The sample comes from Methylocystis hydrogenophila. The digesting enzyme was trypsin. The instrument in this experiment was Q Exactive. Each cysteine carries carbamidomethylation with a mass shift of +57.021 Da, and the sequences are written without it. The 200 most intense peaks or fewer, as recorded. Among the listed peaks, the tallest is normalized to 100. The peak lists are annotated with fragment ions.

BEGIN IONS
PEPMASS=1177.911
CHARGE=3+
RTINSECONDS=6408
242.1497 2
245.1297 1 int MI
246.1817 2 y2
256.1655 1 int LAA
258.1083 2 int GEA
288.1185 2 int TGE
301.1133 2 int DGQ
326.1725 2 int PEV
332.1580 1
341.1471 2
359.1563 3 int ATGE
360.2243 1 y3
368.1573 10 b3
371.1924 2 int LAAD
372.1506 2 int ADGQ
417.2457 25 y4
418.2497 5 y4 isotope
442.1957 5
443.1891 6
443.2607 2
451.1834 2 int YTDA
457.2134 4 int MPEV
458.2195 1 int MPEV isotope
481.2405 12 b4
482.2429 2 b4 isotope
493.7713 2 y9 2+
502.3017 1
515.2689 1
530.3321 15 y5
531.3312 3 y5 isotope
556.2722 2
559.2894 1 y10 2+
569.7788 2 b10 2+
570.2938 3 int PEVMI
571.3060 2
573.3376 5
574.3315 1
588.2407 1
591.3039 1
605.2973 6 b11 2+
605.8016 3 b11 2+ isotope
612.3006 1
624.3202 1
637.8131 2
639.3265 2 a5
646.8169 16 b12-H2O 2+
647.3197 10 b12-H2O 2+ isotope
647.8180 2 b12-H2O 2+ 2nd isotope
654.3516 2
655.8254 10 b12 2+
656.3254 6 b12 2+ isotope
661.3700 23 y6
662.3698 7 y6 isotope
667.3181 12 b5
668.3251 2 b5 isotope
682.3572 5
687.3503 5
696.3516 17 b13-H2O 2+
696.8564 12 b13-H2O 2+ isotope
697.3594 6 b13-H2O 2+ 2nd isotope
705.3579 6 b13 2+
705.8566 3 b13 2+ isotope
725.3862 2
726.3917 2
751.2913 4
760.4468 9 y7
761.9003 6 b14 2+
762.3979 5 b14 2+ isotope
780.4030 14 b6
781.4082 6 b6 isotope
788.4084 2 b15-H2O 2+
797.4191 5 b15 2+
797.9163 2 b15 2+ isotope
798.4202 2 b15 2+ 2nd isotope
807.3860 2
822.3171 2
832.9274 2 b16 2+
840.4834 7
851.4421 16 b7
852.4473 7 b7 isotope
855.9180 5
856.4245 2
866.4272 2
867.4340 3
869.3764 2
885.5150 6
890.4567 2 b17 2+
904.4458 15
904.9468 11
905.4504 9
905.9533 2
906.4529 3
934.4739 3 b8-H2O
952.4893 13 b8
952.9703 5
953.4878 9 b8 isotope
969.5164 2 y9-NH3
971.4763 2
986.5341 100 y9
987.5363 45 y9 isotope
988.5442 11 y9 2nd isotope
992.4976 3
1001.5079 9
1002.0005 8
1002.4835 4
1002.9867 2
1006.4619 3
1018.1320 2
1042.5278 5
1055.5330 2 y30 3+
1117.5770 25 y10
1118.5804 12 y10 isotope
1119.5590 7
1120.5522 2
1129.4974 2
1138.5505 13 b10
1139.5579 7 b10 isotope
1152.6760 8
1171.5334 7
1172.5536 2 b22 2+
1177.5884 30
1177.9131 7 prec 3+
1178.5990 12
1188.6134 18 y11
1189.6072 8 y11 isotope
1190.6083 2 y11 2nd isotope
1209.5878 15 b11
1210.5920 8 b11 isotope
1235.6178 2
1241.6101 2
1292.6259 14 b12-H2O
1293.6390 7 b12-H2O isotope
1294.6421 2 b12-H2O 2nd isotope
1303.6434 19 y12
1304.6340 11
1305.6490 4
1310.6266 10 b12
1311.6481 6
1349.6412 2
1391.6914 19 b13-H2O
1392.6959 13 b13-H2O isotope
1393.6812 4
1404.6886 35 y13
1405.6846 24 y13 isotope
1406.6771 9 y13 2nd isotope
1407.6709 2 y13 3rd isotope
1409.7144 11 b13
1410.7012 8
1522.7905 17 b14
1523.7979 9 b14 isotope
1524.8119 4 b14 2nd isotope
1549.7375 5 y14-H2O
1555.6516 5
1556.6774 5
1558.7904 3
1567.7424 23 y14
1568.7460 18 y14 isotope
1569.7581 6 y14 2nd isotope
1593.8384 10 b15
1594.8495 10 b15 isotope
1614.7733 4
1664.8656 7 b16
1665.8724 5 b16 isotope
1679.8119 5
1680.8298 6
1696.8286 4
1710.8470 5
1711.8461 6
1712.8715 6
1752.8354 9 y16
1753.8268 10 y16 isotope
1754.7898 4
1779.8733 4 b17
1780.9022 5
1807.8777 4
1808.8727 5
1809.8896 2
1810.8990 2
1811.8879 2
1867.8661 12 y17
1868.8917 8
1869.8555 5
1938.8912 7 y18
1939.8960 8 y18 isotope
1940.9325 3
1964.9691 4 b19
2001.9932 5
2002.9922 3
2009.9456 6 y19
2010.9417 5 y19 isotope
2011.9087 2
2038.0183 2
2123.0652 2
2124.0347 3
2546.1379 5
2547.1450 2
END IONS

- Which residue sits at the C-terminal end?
  Lysine, i.e. K.

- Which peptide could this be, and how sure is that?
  {"TEHIWLATGEATVLAADGQYTDAMPEVMIGNVK": "very strong"}